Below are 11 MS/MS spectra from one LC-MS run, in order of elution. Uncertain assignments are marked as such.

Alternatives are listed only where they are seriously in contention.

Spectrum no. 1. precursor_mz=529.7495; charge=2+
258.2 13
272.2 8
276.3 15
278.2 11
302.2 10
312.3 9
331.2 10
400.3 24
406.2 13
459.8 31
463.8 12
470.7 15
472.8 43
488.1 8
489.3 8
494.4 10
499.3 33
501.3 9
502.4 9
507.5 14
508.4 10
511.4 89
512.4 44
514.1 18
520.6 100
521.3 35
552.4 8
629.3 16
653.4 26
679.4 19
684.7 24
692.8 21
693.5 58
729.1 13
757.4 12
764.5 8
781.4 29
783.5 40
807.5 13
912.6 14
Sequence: [+26.0157]-GGHQTFEEK
Posterior probability: 80%
Explained peaks: 520.6 = precursor-H2O++ | 783.5 = b7 | 459.8 = y7++ | 781.4 = y6 | 653.4 = y5 | 276.3 = y2 | 507.5 = b5 | 912.6 = b8 | 406.2 = b4 | 258.2 = y2-H2O | 278.2 = b3 | 764.5 = y6-NH3 | 552.4 = y4

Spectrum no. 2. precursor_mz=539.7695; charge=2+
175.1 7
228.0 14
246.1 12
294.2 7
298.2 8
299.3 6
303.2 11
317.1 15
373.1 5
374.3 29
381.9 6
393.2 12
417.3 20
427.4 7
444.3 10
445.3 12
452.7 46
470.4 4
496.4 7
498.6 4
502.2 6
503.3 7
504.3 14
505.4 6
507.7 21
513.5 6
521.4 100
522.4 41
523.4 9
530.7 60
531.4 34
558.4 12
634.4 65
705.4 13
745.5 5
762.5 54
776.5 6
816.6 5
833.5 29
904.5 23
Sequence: SSAAQIM[+15.9949]AQR
Posterior probability: 99%
Explained peaks: 521.4 = y4 | 634.4 = y5 | 530.7 = precursor-H2O++ | 762.5 = y6 | 452.7 = y8++ | 522.4 = y4 isotope | 374.3 = y3 | 833.5 = y7 | 904.5 = b9 or y8 | 417.3 = y7++ or a5 | 317.1 = b4 | 504.3 = y4-NH3 | 705.4 = b7 | 246.1 = b3 | 558.4 = b6 | 445.3 = b5 | 303.2 = y2 | 503.3 = y4-H2O | 496.4 = y9++ | 427.4 = b5-H2O | 381.9 = y6++ | 776.5 = b8 | 505.4 = y4-NH3 isotope | 816.6 = y7-NH3 | 745.5 = y6-NH3

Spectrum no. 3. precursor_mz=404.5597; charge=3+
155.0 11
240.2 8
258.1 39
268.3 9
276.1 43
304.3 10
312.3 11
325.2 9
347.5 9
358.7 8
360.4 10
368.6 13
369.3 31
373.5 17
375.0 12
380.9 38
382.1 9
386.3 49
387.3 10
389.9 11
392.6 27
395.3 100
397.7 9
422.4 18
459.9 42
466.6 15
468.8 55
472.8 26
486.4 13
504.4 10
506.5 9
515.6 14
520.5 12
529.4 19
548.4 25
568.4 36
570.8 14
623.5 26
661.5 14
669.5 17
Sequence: [+26.0157]-AGLTPNKLDEK
Posterior probability: 75%
Explained peaks: 468.8 = b9++ | 276.1 = y2 | 459.9 = b9-H2O++ | 369.3 = b4 | 472.8 = y8++ | 529.4 = y9++ | 422.4 = y7++ | 486.4 = y4-H2O | 155.0 = b2 | 504.4 = y4 | 268.3 = b3 | 240.2 = a3

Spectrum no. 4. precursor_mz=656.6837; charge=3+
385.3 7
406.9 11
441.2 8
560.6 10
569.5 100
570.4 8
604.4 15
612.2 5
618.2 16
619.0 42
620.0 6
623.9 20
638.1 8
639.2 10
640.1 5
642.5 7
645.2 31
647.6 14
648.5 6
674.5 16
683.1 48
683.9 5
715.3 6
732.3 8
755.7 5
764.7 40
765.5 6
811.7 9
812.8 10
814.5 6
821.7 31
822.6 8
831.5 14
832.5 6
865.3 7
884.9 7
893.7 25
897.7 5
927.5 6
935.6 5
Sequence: [+26.0157]-VGGSNYQVPVEVRPERR
Posterior probability: 85%
Explained peaks: 569.5 = y9++ | 683.1 = y11++ | 619.0 = y10++ | 764.7 = y12++ | 821.7 = y13++ | 893.7 = y15++ | 604.4 = b6 | 831.5 = b8 | 406.9 = y6++ | 560.6 = y9-H2O++ | 732.3 = b7 | 441.2 = b5 | 865.3 = y14++ | 715.3 = b7-NH3 | 832.5 = b8 isotope | 897.7 = b16++

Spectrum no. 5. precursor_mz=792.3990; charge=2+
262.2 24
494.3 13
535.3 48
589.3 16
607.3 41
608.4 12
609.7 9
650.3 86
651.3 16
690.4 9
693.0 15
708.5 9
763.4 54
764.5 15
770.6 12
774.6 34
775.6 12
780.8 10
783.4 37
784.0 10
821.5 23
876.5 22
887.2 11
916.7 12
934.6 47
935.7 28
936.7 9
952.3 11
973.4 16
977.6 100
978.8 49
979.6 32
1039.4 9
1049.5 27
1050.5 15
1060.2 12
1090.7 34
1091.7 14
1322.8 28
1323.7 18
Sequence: YSDKITLLN[+0.9840]GTDSR
Posterior probability: 99%
Explained peaks: 977.6 = y9 | 650.3 = y6 | 763.4 = y7 | 978.8 = y9 isotope | 535.3 = y5 | 934.6 = b8 | 607.3 = b5 | 783.4 = precursor-H2O++ | 1090.7 = y10 | 935.7 = b8 isotope | 1322.8 = b12 | 1049.5 = b9 | 262.2 = y2 | 821.5 = b7 | 876.5 = y8 | 1323.7 = b12 isotope | 651.3 = y6 isotope | 589.3 = b5-H2O | 764.5 = y7 isotope | 1050.5 = b9 isotope | 1091.7 = y10 isotope | 494.3 = b4 | 608.4 = b5 isotope | 708.5 = b6 | 690.4 = b6-H2O

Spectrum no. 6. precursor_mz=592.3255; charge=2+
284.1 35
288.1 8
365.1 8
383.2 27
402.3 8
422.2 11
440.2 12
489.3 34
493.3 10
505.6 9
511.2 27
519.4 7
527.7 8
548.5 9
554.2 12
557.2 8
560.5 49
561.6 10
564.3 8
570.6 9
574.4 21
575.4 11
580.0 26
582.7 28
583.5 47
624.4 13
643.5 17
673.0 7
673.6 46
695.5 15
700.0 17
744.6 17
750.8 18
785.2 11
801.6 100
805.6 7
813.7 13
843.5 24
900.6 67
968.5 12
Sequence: [+26.0157]-EQVGALASNIR
Posterior probability: 80%
Explained peaks: 801.6 = y8 | 900.6 = y9 | 560.5 = y5 | 583.5 = precursor-H2O++ | 673.6 = y6 | 284.1 = b2 | 489.3 = y4 | 383.2 = b3 | 511.2 = b5 | 744.6 = y7 | 695.5 = b7 | 624.4 = b6 | 440.2 = b4 | 422.2 = b4-H2O | 493.3 = b5-H2O | 561.6 = y5 isotope | 365.1 = b3-H2O | 402.3 = y3 | 288.1 = y2

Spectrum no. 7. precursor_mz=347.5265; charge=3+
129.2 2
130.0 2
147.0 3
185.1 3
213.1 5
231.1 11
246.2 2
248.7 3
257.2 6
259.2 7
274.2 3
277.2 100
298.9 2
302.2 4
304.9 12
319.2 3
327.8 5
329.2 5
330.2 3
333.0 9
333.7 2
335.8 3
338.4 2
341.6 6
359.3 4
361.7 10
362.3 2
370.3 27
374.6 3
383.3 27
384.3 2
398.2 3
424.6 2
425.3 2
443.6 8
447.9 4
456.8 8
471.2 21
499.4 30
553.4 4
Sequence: [+26.0157]-QFWGHLVK
Posterior probability: 85%
Explained peaks: 277.2 = y5++ | 370.3 = y6++ | 471.2 = b3-NH3 | 333.0 = b5-H2O++ | 553.4 = y5 | 447.9 = b7++ | 359.3 = y3 | 302.2 = b2 | 274.2 = a2 | 248.7 = y4++ | 147.0 = y1

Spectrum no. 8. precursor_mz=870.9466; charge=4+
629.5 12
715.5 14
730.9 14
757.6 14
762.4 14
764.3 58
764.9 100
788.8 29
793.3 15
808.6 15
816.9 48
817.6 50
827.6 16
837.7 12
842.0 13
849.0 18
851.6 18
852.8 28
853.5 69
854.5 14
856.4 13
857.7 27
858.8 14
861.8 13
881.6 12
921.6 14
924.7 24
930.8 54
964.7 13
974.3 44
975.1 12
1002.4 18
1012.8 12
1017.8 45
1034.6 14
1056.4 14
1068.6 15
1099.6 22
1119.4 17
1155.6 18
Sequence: ALEYLKPGASITTTSSVQGYN[+0.9840]PSPILHDYAASK
Posterior probability: 40%
Not ruled out: ALEYLKPGASITTTSSVQ[+0.9840]GYNPSPILHDYAASK (10%); ALEYLKPGASITTTSSVQGYNPSPILHDYAASK via the M+1 peak (5%)
Explained peaks (best match): 930.8 = y17++ | 817.6 = y15++ | 1017.8 = y9 or y19++ | 974.3 = y18++ | 924.7 = b18++ | 1119.4 = y21++ | 1068.6 = y20++ | 1034.6 = b20++ | 881.6 = y16++

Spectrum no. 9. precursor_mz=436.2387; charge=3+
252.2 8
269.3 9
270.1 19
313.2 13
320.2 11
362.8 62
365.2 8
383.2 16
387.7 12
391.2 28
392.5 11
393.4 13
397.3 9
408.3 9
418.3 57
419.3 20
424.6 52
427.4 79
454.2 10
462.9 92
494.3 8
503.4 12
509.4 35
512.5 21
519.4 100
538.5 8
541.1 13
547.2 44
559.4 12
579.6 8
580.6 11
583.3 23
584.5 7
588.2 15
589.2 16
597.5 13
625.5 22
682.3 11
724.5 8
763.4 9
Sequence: [+26.0157]-ENLAEVLDKHL
Posterior probability: 85%
Explained peaks: 519.4 = y9++ | 462.9 = y8++ | 427.4 = y7++ | 362.8 = y6++ | 583.3 = b5 | 625.5 = y5 | 512.5 = y4 | 270.1 = b2 | 383.2 = b3 | 313.2 = y5++ | 682.3 = b6 | 397.3 = y3 | 269.3 = y2 | 494.3 = y4-H2O | 365.2 = b3-H2O | 724.5 = y6 | 584.5 = b5 isotope

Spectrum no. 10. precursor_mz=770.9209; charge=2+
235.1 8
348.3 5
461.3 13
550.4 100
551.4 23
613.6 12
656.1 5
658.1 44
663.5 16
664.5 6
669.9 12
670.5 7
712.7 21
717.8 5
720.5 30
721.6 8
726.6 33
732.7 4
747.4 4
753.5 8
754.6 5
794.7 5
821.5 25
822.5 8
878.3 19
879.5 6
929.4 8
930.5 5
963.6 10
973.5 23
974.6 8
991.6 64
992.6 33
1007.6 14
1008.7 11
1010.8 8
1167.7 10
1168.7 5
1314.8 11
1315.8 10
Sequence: unknown

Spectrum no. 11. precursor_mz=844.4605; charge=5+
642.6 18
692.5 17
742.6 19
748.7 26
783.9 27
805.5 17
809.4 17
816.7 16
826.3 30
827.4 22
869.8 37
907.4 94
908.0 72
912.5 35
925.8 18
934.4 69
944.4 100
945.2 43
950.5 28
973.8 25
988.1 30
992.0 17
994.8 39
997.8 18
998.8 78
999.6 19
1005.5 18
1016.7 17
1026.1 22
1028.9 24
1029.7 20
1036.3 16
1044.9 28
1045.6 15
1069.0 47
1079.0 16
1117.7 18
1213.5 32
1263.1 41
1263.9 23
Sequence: NLTEDDLAIELKQPIVGC[+57.0215]NNLEELLVLNAIHIPLHAGK via the M+1 peak
Posterior probability: 80%
Not ruled out: NLTEDDLAIELKQPIVGC[+57.0215]NNLEELLVLN[+0.9840]AIHIPLHAGK (5%)
Explained peaks (best match): 934.4 = y17++ | 1263.1 = y23++ | 869.8 = y16++ | 912.5 = y25+++ | 1213.5 = y22++ | 748.7 = y14++ | 742.6 = b13++ | 642.6 = y12++ | 997.8 = y27+++ | 1005.5 = b18++ | 925.8 = b17++ | 809.4 = y22+++

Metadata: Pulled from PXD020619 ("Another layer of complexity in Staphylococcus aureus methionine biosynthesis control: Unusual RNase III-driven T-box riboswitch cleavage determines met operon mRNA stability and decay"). Organism: Staphylococcus aureus subsp. aureus str. Newman. The proteins were cleaved with trypsin. MS2 fragmentation method: CID. Low-resolution MS/MS; allow 0.5 m/z on fragment masses.